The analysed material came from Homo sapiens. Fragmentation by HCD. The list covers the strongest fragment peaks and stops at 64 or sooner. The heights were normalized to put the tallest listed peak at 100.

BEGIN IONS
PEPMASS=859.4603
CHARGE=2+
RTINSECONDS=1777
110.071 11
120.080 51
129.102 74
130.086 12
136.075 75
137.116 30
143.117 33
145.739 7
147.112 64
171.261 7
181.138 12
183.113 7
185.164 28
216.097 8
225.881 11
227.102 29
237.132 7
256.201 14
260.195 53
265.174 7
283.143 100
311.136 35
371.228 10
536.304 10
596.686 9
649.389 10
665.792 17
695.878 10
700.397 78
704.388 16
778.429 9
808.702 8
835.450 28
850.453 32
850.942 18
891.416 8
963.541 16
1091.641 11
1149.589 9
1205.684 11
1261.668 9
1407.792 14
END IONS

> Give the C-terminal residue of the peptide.
Residue: lysine (K).

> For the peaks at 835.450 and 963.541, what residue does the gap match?
Taking the difference yields 128.091, in agreement with lysine (K), residue mass 128.095.

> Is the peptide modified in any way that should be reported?
The answer is no.

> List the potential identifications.
1. YFTTNKKGEIFELK | near certain, 99%

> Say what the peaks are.
immonium F 120.08
y1-H2O 129.10
y1-NH3 130.09
immonium Y 136.08
y1 147.11
TN internal 216.10
y2 260.20
a2 283.14
b2 311.14
y3-H2O 371.23
y4 536.30
y5 649.39
y12-NH3 2+ 695.88
y12 2+ 704.39
y6 778.43
y7 835.45
precursor-H2O 2+ 850.45
precursor-NH3 2+ 850.94
y8 963.54
y9 1091.64
y10 1205.68

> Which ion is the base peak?
The annotation at m/z 283.143 is a2, which stands for the first 2 residues (YF), charge 1+, minus CO.

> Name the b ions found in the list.
b2.